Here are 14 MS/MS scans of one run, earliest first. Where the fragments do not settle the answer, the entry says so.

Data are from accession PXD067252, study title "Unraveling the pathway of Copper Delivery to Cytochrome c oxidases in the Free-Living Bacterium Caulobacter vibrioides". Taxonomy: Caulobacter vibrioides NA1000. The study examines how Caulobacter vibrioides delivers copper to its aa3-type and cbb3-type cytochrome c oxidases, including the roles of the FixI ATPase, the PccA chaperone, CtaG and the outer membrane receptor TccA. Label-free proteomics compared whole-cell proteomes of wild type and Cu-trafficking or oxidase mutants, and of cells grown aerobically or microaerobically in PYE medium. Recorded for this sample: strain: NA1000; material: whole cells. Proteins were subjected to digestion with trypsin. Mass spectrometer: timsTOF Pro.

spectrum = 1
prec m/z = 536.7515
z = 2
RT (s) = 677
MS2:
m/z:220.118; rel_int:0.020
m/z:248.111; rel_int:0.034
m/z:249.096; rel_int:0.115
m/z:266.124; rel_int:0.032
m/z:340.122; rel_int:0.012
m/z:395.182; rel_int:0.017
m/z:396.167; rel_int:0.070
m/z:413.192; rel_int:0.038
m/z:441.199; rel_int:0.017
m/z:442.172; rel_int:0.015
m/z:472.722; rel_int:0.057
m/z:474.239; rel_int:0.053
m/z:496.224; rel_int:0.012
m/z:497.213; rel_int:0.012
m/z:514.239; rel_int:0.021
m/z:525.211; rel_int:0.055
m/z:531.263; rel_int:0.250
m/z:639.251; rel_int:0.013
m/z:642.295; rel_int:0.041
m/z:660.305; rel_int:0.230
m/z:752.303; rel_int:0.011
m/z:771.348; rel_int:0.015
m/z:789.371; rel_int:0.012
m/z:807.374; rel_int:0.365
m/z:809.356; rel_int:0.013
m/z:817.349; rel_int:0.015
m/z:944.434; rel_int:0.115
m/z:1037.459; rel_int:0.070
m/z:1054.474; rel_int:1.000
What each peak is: 474.239 y6 | 531.263 y7 +G | 660.305 y8 +E | 807.374 y9 +F | 944.434 y10 +H | 472.722 y10(2+) | 266.124 b2 +QH | 413.192 b3 +F | 514.239 y7-17 | 642.295 y8-18 | 789.371 y9-18 | 248.111 b2-18 | 249.096 b2-17 | 395.182 b3-18 | 396.167 b3-17 | 525.211 b4-17 | 639.251 b6-17 | 752.303 b8-18
Sequence: QHFEGGGGAGR (prob. 99%)
Modifications: none | Formula: C44H65N17O15 | Cleavages seen: 5 of 10 | Source protein: ATP phosphoribosyltransferase regulatory subunit (CCNA_03627, A0A0H3CDV1)

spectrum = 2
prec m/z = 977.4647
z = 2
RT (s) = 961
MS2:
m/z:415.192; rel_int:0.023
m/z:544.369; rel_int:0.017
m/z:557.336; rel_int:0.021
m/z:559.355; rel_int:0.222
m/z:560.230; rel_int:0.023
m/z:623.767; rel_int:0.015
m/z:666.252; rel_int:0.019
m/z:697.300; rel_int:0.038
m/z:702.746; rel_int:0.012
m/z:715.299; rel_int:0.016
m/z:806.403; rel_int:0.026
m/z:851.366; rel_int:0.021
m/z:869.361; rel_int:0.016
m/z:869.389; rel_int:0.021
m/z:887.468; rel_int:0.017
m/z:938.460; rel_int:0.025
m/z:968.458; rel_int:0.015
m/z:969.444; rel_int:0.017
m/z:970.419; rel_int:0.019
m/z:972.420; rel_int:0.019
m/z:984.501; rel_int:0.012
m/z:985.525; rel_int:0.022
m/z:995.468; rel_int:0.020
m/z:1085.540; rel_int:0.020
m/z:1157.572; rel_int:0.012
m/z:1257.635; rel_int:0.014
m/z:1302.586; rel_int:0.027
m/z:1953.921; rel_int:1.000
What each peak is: 984.501 y9 | 1085.540 y10 +T | 1257.635 y12 +TA | 560.230 b6 | 697.300 b7 +H | 869.361 b9 +TA | 970.419 b10 +T | 851.366 b9-18 | 968.458 parent-18(2+) | 1953.921 parent
Sequence: SDAAQSHTATPYAAQAHAR (prob. 60%) or something unlisted (prob. 40%)

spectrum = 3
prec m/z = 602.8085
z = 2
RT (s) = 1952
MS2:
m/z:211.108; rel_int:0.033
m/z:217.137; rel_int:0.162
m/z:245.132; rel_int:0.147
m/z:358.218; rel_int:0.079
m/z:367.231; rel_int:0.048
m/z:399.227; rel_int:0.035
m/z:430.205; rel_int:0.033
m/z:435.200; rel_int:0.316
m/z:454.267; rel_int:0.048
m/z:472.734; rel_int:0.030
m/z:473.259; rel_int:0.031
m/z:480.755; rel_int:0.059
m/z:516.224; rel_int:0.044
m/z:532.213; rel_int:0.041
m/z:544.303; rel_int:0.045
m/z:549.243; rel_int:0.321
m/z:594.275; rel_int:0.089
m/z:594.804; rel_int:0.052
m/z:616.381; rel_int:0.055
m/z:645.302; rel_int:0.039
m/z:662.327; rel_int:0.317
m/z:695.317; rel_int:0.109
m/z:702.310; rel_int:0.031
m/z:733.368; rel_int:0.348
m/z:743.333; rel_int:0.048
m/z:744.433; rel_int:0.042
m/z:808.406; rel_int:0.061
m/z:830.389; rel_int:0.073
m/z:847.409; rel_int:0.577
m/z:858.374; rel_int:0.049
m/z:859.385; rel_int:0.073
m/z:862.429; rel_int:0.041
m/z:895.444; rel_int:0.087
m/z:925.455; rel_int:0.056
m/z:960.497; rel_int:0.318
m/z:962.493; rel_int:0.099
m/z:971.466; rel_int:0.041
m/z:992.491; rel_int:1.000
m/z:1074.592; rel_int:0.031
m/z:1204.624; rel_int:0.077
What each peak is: 435.200 y4 | 549.243 y5 +N | 662.327 y6 +L | 733.368 y7 +A | 847.409 y8 +N | 960.497 y9 +I | 480.755 y9(2+) | 245.132 b2 +MI | 358.218 b3 +I | 532.213 y5-17 | 645.302 y6-17 | 830.389 y8-17 | 217.137 a2 | 1204.624 parent
Sequence: MIINALNC(+57.02)GAK (prob. 90%)
Modifications: carbamidomethylation on C8 | Formula: C50H89N15O15S2 | Cleavages seen: 6 of 10 | Source protein: Malate synthase (CCNA_01843, A0A0H3C7J5)
Another precursor seems to contribute: NVPSLTMQGMK (2+), giving 594.275 y5 | 808.406 y7 | 895.444 y8 | 992.491 y9

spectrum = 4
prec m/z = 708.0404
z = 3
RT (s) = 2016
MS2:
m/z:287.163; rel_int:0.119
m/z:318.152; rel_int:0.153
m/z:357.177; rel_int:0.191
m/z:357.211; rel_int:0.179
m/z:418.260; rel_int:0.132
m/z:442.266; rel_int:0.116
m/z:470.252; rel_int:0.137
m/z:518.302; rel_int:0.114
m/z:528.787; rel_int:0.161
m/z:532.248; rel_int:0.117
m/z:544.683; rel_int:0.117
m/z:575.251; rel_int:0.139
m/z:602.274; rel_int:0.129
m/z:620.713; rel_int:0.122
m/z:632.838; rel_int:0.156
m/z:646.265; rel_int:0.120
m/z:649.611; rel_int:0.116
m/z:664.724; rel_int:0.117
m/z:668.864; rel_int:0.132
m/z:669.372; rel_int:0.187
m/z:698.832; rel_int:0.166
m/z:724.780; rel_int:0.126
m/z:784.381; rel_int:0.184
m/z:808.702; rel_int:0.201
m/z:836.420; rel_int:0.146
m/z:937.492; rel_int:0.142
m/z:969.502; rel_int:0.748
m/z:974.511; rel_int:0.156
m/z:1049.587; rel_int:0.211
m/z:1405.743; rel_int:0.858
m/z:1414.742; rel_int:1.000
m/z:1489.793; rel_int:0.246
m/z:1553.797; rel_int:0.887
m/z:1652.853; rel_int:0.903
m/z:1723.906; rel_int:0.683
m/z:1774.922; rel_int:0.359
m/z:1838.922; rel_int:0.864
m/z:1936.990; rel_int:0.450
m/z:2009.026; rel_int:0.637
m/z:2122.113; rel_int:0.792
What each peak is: 418.260 y4 | 1049.587 y9 | 632.838 y11(2+) +SQ | 1553.797 y14 +M(+15.99)AA | 1652.853 y15 +V | 1723.906 y16 +A | 1838.922 y17 +D | 969.502 y18(2+) +V | 2009.026 y19 +A | 470.252 b5 | 1489.793 y14-64 | 1774.922 y17-64 | 442.266 a5 | 2122.113 parent | 357.177 internal AVDA
Sequence: IAVDAVM(+15.99)AASQPHHFLAVTK (prob. 90%)
Modifications: oxidation on M7 | Formula: C95H152N26O27S | Cleavages seen: 9 of 19 | Source protein: Phospho-2-dehydro-3-deoxyheptonate aldolase (CCNA_01463, A0A0H3C6M7)

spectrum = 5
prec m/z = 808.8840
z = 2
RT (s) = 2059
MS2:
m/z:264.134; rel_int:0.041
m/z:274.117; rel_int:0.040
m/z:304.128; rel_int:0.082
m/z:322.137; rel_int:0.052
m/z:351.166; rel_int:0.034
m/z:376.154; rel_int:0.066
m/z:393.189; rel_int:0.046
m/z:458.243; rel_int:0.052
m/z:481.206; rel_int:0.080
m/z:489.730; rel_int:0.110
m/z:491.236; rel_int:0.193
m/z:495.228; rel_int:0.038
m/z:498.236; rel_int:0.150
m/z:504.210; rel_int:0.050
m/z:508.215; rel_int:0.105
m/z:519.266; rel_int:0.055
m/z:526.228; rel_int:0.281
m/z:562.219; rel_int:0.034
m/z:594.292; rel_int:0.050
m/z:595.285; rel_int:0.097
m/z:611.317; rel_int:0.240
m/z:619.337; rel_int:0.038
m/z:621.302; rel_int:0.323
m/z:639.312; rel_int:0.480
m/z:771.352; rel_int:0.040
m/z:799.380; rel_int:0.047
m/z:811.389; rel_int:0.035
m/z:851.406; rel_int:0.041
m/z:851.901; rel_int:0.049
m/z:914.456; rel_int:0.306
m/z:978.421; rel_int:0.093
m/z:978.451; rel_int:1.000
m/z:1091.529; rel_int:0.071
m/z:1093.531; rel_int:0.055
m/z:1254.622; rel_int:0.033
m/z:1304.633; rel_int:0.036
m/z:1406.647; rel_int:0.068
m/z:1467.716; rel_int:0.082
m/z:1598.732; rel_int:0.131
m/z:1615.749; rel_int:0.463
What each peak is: 619.337 y5 | 978.451 y8 +PM(+15.99)D | 489.730 y8(2+) | 1091.529 y9 +I | 526.228 b5 | 639.312 b6 +I | 914.456 y8-64 | 274.117 b3-18 | 508.215 b5-18 | 621.302 b6-18 | 264.134 a3 | 498.236 a5 | 611.317 a6 | 304.128 internal SAY-18 | 322.137 internal SAY
Sequence: FGSAYIPM(+15.99)DETLTR (prob. 90%)
Modifications: oxidation on M8 | Formula: C71H109N17O24S | Cleavages seen: 3 of 13 | Source protein: Imidazoleglycerol-phosphate dehydratase (hisB, B8GW12)

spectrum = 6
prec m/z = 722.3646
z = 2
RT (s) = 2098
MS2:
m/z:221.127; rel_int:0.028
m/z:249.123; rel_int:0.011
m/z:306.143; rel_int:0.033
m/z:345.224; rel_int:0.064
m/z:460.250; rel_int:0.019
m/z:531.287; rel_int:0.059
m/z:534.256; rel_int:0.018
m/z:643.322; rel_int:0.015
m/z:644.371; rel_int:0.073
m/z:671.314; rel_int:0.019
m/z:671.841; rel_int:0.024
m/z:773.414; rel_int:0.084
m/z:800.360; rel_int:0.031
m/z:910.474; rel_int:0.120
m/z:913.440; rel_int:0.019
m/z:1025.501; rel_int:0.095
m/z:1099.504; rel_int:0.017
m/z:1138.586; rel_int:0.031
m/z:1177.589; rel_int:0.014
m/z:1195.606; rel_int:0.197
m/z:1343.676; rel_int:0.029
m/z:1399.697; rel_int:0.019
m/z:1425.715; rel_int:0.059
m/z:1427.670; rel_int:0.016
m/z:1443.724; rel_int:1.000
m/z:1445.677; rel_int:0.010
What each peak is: 345.224 y3 +AVR | 460.250 y4 +D | 531.287 y5 +A | 644.371 y6 +I | 773.414 y7 +E | 910.474 y8 +H | 1025.501 y9 +D | 1138.586 y10 +L | 1195.606 y11 +G | 671.841 y12(2+) +F | 249.123 b2 +TF | 306.143 b3 +G | 534.256 b5 +LD | 671.314 b6 +H | 800.360 b7 +E | 913.440 b8 +I | 1099.504 b10 +AD | 1177.589 y11-18 | 221.127 a2 | 643.322 a6 | 1443.724 parent
Sequence: TFGLDHEIADAVR (prob. 99%)
Modifications: none | Formula: C63H98N18O21 | Cleavages seen: 10 of 12 | Source protein: Glycine--tRNA ligase beta subunit (glyS, A0A0H3C804)

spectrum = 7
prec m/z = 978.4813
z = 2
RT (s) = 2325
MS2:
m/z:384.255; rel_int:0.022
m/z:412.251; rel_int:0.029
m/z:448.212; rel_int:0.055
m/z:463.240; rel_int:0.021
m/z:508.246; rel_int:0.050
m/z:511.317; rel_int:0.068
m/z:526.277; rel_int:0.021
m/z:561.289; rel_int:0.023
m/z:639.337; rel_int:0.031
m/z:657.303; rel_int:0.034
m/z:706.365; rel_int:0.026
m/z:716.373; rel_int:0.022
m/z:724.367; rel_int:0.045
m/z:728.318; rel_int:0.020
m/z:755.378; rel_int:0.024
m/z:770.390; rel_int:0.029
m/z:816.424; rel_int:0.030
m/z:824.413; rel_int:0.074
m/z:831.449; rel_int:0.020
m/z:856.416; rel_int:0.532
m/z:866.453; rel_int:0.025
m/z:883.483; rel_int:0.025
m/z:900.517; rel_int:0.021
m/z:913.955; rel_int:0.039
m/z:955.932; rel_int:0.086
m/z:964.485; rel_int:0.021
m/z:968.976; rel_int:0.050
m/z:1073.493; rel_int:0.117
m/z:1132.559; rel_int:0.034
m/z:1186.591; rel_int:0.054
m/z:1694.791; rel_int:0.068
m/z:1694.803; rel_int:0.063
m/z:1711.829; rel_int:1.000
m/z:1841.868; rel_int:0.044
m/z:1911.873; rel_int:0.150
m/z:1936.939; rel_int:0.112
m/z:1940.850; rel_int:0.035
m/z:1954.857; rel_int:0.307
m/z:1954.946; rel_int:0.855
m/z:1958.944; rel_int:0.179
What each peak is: 448.212 y4 | 561.289 y5 +L | 724.367 y6 +Y | 1073.493 y9 +TM(+15.99)T | 1186.591 y10 +I | 1711.829 y16 | 856.416 y16(2+) | 657.303 b7 | 770.390 b8 +L | 883.483 b9 +I | 706.365 y6-18 | 1694.803 y16-17 | 866.453 b9-17
Sequence: LMPNGGSLITM(+15.99)TYLGSER (prob. 45%) or IMPNGGSLITM(+15.99)TYLGSER (prob. 45%)

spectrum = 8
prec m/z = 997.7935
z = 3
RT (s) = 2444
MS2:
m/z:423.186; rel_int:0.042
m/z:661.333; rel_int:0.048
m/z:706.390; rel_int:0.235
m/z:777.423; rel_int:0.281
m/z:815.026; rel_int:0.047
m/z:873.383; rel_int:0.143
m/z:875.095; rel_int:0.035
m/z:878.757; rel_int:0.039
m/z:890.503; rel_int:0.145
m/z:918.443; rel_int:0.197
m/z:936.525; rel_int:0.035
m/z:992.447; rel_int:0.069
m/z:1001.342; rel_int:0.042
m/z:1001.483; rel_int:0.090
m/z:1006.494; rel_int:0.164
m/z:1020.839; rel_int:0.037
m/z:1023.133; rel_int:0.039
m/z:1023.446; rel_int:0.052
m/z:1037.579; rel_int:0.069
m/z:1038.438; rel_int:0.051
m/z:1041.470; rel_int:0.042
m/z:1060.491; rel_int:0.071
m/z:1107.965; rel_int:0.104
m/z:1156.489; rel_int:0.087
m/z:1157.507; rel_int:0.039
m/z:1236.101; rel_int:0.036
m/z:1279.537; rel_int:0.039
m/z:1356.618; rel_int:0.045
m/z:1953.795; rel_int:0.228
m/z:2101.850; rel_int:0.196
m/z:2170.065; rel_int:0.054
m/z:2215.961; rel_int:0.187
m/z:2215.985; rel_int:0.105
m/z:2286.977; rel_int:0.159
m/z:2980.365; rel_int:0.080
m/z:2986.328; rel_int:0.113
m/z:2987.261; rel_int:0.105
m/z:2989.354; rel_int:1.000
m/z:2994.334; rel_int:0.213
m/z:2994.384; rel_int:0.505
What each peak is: 706.390 y6 | 777.423 y7 +A | 890.503 y8 +I | 1037.579 y9 +F | 918.443 y16(2+) | 873.383 b7 | 1156.489 b10 +PDA | 2101.850 b18 | 1107.965 b19(2+) +I | 2215.985 y20-18
Sequence: LHQYSEDPDAPVENDDEFIAGDVFIR (prob. 60%) or something unlisted (prob. 40%)

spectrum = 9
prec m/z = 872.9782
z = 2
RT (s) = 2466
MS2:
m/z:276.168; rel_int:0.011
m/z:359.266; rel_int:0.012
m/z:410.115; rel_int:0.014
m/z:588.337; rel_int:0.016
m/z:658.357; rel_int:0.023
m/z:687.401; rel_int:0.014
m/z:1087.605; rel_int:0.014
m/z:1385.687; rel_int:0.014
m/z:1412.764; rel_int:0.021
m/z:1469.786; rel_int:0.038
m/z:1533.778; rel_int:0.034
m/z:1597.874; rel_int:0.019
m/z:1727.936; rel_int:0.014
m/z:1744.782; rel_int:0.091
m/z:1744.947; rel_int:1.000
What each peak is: 359.266 y3 +LVK | 588.337 y5 +ND | 687.401 y6 +V | 1087.605 y10 | 1412.764 y13 +PLD | 1469.786 y14 +G | 1597.874 y15 +K | 276.168 b2 +FK | 658.357 b6 | 1744.947 parent
Sequence: FKGPLDGETLVNDLVK (prob. 90%)
Modifications: none | Formula: C79H129N19O25 | Cleavages seen: 7 of 15 | Source protein: Glutamate--tRNA ligase (gltX, Q9A721)

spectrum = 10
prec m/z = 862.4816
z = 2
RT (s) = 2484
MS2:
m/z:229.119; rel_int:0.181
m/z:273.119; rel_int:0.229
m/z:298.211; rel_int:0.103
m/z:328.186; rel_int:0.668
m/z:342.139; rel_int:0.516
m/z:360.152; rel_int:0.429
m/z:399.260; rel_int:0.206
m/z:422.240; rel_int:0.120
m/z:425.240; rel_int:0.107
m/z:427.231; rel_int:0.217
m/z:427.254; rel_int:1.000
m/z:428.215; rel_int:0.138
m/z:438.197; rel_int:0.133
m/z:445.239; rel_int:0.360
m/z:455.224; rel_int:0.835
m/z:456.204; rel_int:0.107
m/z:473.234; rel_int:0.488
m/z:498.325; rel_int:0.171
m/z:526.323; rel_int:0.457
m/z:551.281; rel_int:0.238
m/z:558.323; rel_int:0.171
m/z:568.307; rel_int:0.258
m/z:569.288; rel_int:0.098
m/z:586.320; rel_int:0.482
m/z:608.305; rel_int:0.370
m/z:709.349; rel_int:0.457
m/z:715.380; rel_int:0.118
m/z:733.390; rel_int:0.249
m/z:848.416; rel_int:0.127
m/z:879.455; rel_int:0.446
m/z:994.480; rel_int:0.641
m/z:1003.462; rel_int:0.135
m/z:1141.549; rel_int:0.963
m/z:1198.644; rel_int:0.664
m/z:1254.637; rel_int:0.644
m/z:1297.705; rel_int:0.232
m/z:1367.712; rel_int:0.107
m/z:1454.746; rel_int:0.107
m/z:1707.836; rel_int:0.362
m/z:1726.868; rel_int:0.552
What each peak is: 1198.644 y11 | 1297.705 y12 +V | 229.119 b2 +VE | 328.186 b3 +V | 427.254 b4 +V | 526.323 b5 +V | 399.260 a4 | 498.325 a5 | 298.211 internal VVV
Sequence: VEVVVPDEQLSLAIGR (prob. 90%)
Modifications: none | Formula: C76H130N20O25 | Cleavages seen: 4 of 15 | Source protein: Transcription termination/antitermination protein NusA (nusA, A0A0H3C3M7)

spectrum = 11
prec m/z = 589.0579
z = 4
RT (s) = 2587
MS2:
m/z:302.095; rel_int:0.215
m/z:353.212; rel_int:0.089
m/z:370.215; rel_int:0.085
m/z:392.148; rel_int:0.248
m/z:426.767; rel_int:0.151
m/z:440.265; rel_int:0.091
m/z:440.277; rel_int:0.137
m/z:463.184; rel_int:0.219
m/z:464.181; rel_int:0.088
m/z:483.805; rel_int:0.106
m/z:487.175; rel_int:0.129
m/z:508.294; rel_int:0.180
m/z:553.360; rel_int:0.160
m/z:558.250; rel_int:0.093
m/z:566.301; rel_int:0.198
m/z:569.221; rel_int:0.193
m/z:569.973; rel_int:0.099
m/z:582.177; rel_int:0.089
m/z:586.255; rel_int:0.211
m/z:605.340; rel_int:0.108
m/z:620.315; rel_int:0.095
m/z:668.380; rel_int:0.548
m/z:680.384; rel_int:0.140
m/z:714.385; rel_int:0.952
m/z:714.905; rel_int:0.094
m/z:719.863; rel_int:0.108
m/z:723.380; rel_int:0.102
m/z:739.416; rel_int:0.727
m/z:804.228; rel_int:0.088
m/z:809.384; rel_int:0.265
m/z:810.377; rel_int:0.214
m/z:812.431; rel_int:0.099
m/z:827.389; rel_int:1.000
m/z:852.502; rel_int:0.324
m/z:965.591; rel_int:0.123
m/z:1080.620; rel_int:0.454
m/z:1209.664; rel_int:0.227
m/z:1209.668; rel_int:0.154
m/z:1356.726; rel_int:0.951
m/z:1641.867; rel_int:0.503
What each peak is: 440.277 y3 +HKR | 553.360 y4 +I | 668.380 y5 +D | 739.416 y6 +A | 370.215 y6(2+) | 852.502 y7 +L | 965.591 y8 +I | 1080.620 y9 +D | 1209.664 y10 +E | 605.340 y10(2+) | 1356.726 y11 +F | 714.385 y12(2+) +A | 1641.867 y14 +DV | 827.389 b8 | 812.431 y14-18(2+) | 508.294 b5-18 | 566.301 b6-17 | 809.384 b8-18 | 810.377 b8-17 | 392.148 internal FED | 463.184 internal AFED
Sequence: QLVGQGEDVAFEDILADIHKR (prob. 99%)
Modifications: none | Formula: C103H165N29O34 | Cleavages seen: 12 of 20 | Source protein: Cytidylate kinase (cmk, B8H6A7)

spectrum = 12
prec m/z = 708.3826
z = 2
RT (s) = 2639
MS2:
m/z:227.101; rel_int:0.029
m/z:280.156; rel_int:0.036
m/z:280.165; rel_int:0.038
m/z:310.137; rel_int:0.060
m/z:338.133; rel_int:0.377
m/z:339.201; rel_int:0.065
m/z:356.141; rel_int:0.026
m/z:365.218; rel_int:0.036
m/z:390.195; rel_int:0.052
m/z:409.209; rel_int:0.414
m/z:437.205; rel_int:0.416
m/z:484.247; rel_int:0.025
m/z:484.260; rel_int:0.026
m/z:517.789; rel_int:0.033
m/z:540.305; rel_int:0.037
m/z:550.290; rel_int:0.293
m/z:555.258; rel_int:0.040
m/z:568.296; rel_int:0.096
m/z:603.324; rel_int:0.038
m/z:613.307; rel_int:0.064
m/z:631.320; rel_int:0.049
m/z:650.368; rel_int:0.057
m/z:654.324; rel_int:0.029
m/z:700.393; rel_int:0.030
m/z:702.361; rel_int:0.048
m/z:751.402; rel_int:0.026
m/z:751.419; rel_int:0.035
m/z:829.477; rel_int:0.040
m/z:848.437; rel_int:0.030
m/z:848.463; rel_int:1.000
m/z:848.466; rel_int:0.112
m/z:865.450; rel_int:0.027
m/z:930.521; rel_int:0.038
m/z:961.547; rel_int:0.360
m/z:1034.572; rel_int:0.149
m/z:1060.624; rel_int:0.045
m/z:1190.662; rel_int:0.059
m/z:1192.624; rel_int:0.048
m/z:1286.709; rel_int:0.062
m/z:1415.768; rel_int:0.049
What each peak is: 365.218 y3 +FAK | 650.368 y5 +VW | 751.419 y6 +T | 848.466 y7 +P | 961.547 y8 +L | 1060.624 y9 +V | 1286.709 y11 +PE | 227.101 b2 +EP | 356.141 b3 +E | 568.296 b5 +VL | 865.450 b8 +PTV | 338.133 b3-18 | 437.205 b4-18 | 550.290 b5-18 | 631.320 internal PTVWF | 702.361 internal PTVWFA
Sequence: EPEVLPTVWFAK (prob. 99%)
Modifications: none | Formula: C69H102N14O18 | Cleavages seen: 9 of 11 | Source protein: Deoxyguanosinetriphosphate triphosphohydrolase-like protein (CCNA_02087, B8GX62)

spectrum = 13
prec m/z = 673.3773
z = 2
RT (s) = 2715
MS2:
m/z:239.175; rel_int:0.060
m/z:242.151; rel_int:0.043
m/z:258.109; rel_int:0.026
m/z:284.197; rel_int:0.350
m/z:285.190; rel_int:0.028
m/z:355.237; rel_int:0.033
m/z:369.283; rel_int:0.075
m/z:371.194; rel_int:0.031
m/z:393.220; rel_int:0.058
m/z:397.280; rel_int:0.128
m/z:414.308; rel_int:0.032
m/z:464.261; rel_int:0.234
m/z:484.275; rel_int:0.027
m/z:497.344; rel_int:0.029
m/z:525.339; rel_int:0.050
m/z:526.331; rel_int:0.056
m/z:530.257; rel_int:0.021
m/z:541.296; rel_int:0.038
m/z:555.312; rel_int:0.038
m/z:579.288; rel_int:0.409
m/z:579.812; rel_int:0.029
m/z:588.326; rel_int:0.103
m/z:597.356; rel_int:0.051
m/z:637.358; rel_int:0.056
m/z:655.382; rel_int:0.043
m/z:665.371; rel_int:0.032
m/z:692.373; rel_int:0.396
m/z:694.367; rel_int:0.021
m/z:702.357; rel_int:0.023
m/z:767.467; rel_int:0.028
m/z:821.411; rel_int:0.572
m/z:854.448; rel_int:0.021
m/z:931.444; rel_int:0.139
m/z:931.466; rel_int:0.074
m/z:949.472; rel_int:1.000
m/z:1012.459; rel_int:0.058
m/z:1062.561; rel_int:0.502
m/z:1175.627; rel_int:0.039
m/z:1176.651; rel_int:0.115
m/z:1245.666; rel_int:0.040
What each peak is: 393.220 y3 +FAR | 464.261 y4 +A | 579.288 y5 +D | 692.373 y6 +I | 821.411 y7 +E | 949.472 y8 +Q | 1062.561 y9 +L | 588.326 y10(2+) +L | 284.197 b3 +VAL | 397.280 b4 +L | 525.339 b5 +Q | 767.467 b7 +EI | 931.466 y8-18 | 579.812 y10-17(2+) | 637.358 b6-17 | 369.283 a4 | 497.344 a5 | 242.151 internal LQ | 258.109 internal QE | 355.237 internal LLQ | 371.194 internal LQE | 484.275 internal LLQE
Sequence: VALLQEIDAFAR (prob. 99%)
Modifications: none | Formula: C61H100N16O18 | Cleavages seen: 8 of 11 | Source protein: Zn-dependent protease TldD (CCNA_03522, A0A0H3CDI5)

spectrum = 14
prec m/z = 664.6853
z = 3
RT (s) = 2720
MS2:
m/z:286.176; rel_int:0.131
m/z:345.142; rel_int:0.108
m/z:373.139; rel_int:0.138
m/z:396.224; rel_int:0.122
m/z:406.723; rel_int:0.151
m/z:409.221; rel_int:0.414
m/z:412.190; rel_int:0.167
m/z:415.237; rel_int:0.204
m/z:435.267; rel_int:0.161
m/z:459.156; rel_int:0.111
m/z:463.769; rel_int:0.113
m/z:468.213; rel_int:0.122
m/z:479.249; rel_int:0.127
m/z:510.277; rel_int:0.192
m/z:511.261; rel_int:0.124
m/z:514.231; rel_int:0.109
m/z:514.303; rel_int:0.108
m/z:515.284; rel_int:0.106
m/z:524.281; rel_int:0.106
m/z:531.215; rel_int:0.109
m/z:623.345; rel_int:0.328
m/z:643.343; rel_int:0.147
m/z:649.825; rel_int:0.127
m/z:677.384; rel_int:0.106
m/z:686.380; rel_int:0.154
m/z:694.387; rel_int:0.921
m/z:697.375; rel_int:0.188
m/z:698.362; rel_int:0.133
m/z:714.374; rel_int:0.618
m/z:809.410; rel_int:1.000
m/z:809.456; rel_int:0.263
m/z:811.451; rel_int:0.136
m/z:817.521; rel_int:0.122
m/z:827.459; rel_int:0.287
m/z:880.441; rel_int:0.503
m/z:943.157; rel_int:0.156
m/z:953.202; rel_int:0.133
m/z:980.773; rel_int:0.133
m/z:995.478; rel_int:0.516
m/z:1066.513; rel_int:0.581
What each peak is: 409.221 y3 +SFR | 510.277 y4 +T | 623.345 y5 +L | 694.387 y6 +A | 809.410 y7 +D | 880.441 y8 +A | 995.478 y9 +D | 1066.513 y10 +A | 286.176 b3 +ALT | 515.284 b5 +QT | 643.343 b7 +GA | 714.374 b8 +A | 827.459 b9 +L | 396.224 b4-18 | 809.456 b9-18 | 686.380 a8
Sequence: ALTQTGAALVADADALTSFR (prob. 99%)
Modifications: none | Formula: C86H142N24O30 | Cleavages seen: 13 of 19 | Source protein: Bifunctional NAD(P)H-hydrate repair enzyme (nnrE, A0A0H3C9N6)